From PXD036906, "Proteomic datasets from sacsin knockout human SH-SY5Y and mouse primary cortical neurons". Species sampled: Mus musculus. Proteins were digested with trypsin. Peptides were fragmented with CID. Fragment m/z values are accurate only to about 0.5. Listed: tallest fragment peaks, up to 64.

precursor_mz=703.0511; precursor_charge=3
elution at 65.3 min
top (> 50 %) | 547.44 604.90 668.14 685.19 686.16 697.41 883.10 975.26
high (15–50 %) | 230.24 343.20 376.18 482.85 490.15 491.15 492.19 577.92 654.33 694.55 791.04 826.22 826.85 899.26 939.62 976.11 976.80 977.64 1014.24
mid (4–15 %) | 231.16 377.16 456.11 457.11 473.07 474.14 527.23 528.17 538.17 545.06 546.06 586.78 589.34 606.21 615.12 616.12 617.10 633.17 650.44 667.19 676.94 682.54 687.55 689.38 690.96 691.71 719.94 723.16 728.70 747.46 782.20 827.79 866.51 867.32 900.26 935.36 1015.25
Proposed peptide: not identified
Observed mass: 2106.131 Da